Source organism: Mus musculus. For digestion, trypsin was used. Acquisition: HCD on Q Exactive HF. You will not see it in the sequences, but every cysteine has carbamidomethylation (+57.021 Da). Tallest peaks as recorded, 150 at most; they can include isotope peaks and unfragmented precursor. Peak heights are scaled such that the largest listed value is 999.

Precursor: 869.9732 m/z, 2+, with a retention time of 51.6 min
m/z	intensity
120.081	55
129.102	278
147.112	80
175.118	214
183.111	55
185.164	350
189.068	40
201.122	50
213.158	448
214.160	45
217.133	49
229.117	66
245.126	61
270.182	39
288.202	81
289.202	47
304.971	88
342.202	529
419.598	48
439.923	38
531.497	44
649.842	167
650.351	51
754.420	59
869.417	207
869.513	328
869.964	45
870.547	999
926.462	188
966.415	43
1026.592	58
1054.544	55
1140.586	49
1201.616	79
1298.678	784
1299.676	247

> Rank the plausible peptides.
IVEVPFKGDVEHTIR
Assignment confidence: very strong

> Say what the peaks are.
y11 1298.678; b3 342.202; b2 213.158; a2 185.164; y11 isotope 1299.676; y1 175.118; y8 926.462; y11++ 649.842; y2 288.202; y10 1201.616; int. VE 229.117; int. PF 245.126; y6 754.420; imm F 120.081; y9 1054.544; int. VE-CO 201.122; int. PF-CO 217.133; b2 isotope 214.160

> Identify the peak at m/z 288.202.
The identity of the m/z 288.202 peak is y2: the last 2 residues (IR), charge 1+.

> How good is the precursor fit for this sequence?
With a calculated m/z of 869.9780, the error comes to -5.5 ppm.

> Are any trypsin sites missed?
1, namely after K7.

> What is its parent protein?
GMP reductase 2 (Gmpr2, Q99L27), residues 292 to 306.